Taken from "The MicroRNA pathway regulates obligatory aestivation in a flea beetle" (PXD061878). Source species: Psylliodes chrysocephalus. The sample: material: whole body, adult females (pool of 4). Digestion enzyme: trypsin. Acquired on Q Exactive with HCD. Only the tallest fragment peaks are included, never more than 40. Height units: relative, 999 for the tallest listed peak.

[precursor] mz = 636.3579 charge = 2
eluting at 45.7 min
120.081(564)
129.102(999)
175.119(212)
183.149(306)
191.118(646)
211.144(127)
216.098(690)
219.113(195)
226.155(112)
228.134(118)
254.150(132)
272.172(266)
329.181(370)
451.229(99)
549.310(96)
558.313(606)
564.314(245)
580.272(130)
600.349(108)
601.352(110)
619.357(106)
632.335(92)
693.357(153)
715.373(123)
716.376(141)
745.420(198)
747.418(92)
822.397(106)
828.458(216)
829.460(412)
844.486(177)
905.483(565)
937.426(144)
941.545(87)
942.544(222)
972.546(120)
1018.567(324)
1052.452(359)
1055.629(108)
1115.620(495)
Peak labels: 175.119 y1 +R, 272.172 y2 +P, 619.357 y5 +SFI, 747.418 y6 +Q, 905.483 y8 +GT, 1018.567 y9 +I, 1115.620 y10 +P, 558.313 y10++, 254.150 b2 +[Carbamidomethyl]-VP, 549.310 y10-H2O++, 129.102 a1, 226.155 a2, 183.149 int PI-CO, 211.144 int PI, 216.098 int QS, 120.081 imm F
Peptide candidates:
1. [Carbamidomethyl]-VPIGTQSFIPR	probable, 90%
Formula: C58H94N16O16; Mass error: -1.7 ppm; Backbone bonds with an ion: 7 of 10; Protein match: Four and a half LIM domains protein 2 (PSYICH_LOCUS9701, A0A9P0GF47); Residues: 276-286